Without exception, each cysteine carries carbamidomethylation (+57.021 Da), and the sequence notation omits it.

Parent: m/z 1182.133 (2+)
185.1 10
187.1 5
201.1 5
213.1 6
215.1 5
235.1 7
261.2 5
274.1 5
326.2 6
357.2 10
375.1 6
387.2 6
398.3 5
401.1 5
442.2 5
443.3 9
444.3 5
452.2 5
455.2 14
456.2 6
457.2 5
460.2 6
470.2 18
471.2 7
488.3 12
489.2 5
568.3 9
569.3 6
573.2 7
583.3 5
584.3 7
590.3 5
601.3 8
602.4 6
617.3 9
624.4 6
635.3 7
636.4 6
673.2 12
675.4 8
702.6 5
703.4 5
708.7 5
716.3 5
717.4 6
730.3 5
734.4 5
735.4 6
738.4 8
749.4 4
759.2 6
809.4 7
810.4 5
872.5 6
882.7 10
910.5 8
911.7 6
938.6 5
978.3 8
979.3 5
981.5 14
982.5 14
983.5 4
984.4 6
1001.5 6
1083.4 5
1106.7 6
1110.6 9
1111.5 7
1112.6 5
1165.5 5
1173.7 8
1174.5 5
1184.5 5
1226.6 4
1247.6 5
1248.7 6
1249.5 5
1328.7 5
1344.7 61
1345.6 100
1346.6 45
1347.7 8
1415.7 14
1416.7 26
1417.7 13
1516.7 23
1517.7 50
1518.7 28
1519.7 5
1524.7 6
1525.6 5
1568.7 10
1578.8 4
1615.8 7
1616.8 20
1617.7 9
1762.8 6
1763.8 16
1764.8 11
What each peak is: 1344.7 = y13, 1516.7 = y15, 470.2 = b5-H2O, 1415.7 = y14, 455.2 = y4, 981.5 = y10, 673.2 = y13²⁺, 488.3 = b5, 185.1 = y1, 1110.6 = y11, 568.3 = y5, 910.5 = y9, 601.3 = b6, 738.4 = y7, 809.4 = y8, 1111.5 = y11+i, 573.2 = a6, 1615.8 = y16, 911.7 = y9+i, 387.2 = b4, 460.2 = a5, 1762.8 = y17, 624.4 = y12²⁺, 456.2 = y4+i, 1001.5 = b10-H2O, 730.3 = b7-H2O, 583.3 = b6-H2O, 201.1 = b2, 489.2 = b5+i, 398.3 = y3, 938.6 = y18²⁺, 1247.6 = y12, 810.4 = y8+i
Match: ISGETIFVTAPHEATAGIIGVNR[Label:13C(6)15N(4)]
Posterior probability: 0.99
PTMs: a heavy SILAC label on R23
Formula: C98[13C]6H169N25[15N]4O33
Bonds covered: 18 of 22
Protein match: Clathrin heavy chain 1 (CLTC, Q00610)
Protein's organism: Homo sapiens

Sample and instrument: Sampled organism(s): Homo sapiens. The mass spectrometer was Orbitrap Fusion. Fragment masses are of low resolution, good to about 0.5 m/z.